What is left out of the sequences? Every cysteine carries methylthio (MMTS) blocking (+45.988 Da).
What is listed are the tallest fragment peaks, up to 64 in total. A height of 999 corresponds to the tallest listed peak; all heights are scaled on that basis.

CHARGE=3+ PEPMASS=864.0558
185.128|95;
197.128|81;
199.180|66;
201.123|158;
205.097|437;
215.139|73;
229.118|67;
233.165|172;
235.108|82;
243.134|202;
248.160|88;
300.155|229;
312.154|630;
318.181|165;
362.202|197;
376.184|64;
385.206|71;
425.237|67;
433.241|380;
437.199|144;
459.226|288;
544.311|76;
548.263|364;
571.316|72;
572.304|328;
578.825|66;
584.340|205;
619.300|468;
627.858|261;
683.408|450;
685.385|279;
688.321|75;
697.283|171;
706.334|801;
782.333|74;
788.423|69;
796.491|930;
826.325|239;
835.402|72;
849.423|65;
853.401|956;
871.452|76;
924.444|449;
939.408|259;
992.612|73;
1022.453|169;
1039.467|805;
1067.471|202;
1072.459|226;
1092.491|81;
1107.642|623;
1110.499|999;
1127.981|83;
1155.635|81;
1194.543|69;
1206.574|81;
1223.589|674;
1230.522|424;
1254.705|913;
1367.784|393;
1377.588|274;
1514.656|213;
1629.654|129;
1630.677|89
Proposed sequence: GFLETGNLEDHFYQLEMELCR - 99%
Molecular formula: C113H168N28O36S3
Share of listed intensity explained: 17%
Backbone bonds with an ion: 11 of 20
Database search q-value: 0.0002
Taxon: Saccharomyces cerevisiae
Precursor neutral mass: 2589.146 Da
Explained peaks: y3 437.199 | y5 697.283 | y6 826.325 | y7 939.408 | y8 1067.471 | y9 1230.522 | y10 1377.588 | y11 1514.656 | y17^2+ 1072.459 | b2 205.097 | b3 318.181 | y18-18^2+ 1127.981

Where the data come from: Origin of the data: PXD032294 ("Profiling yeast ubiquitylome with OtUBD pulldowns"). Sample species: Saccharomyces cerevisiae. Recorded for this sample: material: whole cell lysate, affinity pulldown eluate; medium: YPD; time: mid-exponential phase. Digested with trypsin. Instrument for these spectra: Q Exactive.